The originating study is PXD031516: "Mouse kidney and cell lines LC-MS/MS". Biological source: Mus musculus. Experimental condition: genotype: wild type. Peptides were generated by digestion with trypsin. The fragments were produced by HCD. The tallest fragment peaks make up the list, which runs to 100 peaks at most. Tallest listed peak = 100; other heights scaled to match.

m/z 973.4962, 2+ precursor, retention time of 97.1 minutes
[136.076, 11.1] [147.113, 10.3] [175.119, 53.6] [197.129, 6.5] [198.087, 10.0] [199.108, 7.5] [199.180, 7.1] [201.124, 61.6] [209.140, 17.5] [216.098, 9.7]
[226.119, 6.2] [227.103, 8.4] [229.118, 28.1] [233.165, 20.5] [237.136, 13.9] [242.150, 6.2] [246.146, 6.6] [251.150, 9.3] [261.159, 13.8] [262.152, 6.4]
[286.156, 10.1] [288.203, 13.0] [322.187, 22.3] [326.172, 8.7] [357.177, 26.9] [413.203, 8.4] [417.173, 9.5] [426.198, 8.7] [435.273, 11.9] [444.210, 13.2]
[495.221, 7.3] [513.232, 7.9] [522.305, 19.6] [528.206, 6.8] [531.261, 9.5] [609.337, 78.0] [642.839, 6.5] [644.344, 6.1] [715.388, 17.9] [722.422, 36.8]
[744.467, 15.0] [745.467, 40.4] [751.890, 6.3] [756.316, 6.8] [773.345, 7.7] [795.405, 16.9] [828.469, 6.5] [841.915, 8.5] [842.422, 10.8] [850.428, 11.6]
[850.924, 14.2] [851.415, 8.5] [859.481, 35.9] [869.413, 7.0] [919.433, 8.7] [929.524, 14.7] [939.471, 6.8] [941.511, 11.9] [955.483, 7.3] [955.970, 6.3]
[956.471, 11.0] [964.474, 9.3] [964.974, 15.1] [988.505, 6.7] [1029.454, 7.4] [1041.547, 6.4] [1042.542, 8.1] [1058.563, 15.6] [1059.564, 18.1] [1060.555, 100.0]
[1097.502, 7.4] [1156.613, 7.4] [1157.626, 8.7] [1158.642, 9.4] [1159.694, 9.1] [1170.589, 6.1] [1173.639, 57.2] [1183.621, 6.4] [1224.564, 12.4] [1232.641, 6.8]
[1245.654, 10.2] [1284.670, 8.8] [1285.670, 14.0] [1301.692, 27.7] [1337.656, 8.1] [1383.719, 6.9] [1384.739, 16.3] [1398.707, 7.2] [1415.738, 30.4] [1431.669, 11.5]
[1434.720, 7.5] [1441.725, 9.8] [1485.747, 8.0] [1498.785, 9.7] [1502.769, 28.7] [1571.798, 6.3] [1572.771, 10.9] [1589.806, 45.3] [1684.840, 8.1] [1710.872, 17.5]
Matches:
1. DLQSSNQLSNHISSLFR (confident)
Monoisotopic mass: 1944.9654 Da
Error: +6.4 ppm
Backbone bonds with an ion: 14 of 16
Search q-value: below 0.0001
Measured neutral mass: 1944.978 Da
Fragment annotation: y9 1060.555; y5 609.337; a2 201.124; y10 1173.639; y1 175.119; y14 1589.806; y6 722.422; y7 859.481; y12 1415.738; y13 1502.769; b2 229.118; y11 1301.692; b3 357.177; y2 322.187; int. LF-CO 233.165; y4 522.305; y14++ 795.405; precursor-NH3++ 964.974; y15-NH3++ 850.924; int. LF 261.159; b4 444.210; b11 1224.564; y3 435.273; y15-H2O++ 850.428; y14-NH3 1572.771; int. QS-H2O 198.087; int. QS 216.098; int. QSSN 417.173; int. HI 251.150; y11-NH3 1284.670; y10-NH3 isotope 1157.626; b4-H2O 426.198; y9-H2O 1042.542; b12 1337.656; y13-NH3 1485.747; b5-H2O 513.232; b7 773.345; y10-NH3 1156.613; y12-NH3 1398.707; b7-NH3 756.316; y11-NH3++ 642.839; y14-H2O 1571.798; y13++ 751.890; int. LQ 242.150